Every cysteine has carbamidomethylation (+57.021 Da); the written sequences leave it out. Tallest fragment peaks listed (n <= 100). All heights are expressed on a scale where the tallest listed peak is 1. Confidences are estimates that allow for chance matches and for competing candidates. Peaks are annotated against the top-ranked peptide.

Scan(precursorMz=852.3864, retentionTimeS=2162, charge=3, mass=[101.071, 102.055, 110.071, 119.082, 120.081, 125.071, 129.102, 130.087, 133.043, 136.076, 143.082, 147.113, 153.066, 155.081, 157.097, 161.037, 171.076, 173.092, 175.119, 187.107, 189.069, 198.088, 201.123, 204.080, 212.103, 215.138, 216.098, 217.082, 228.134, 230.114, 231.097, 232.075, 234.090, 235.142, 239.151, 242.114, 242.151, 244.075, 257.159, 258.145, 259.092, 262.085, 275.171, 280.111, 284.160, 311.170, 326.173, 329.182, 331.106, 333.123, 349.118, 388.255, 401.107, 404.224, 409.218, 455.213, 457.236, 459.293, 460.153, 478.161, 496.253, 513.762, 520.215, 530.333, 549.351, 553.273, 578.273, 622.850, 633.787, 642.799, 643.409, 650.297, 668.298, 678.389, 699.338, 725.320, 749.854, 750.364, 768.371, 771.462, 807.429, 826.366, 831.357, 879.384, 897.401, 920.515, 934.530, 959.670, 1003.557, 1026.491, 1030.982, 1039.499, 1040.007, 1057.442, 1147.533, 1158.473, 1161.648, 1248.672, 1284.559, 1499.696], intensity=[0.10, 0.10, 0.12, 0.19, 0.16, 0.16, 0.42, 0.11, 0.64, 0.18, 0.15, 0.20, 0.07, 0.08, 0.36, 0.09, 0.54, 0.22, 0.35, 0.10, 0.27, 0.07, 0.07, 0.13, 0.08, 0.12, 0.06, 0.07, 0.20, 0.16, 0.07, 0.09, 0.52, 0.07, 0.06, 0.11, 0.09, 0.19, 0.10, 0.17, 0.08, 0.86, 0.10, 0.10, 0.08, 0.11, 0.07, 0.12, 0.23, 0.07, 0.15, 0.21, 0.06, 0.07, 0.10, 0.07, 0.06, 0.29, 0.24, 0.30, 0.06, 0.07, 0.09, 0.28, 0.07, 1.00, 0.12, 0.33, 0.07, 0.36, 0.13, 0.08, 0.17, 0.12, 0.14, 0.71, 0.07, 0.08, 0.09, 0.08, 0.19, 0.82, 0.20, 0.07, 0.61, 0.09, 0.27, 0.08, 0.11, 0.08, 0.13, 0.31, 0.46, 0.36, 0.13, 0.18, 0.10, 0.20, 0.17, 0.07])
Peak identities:
imm(E) 102.055
a1 133.043
imm(Y) 136.076
int(AT-H2O) 155.081
int(AT) 173.092
y1 175.119
int(GSA-H2O) 198.088
int(CA-CO) 204.080
int(ATG-H2O) 212.103
int(LT) 215.138
int(GSA) 216.098
int(SE) 217.082
int(ATG) 230.114
int(EE-CO) 231.097
int(CA) 232.075
a2 234.090
b2-H2O 244.075
int(EE) 259.092
b2 262.085
b3-H2O 331.106
int(TCA) 333.123
b3 349.118
y3 409.218
b8-H2O²⁺ 455.213
b4-H2O 460.153
b4 478.161
y4 496.253
b9²⁺ 513.762
y10-H2O²⁺ 520.215
int(PPRVV) 549.351
y5 553.273
b10²⁺ 578.273
b11-H2O²⁺ 633.787
b11²⁺ 642.799
y6-H2O 650.297
y6 668.298
int(PPRVVE) 678.389
b12²⁺ 699.338
y7 725.320
b13²⁺ 749.854
y8 826.366
y9-H2O 879.384
y9 897.401
b9 1026.491
y19-NH3²⁺ 1030.982
y19²⁺ 1039.499
y19²⁺ iso1 1040.007
y10 1057.442
y21²⁺ 1147.533
y11 1158.473
Suggested sequence: CTSEPPRVVEELTCATGDGSAYR
Confidence: very strong, 99%
Mods: only the fixed ones
Calculated monoisotopic mass: 2554.1428 Da
Bonds covered: 16 of 22
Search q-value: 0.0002
Protein: Plasminogen (LOC106571394, A0A1S3MAB2)
Protein positions: 262-284
Species: Salmo salar
Probable co-eluting peptide: GVATQSNIYQIAALQK (2+), giving y1 147.113, b2 157.097, b3 228.134, y2 275.171, b4 329.182, y3 388.255, b5 457.236, y4 459.293, y6 643.409, y8 934.530

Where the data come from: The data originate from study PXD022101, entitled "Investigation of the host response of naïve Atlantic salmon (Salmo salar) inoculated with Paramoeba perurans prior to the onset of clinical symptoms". Organism of origin: Salmo salar. Sample conditions: material: blood serum. Proteins were digested with trypsin. The instrument was Q Exactive, and the fragmentation method was HCD.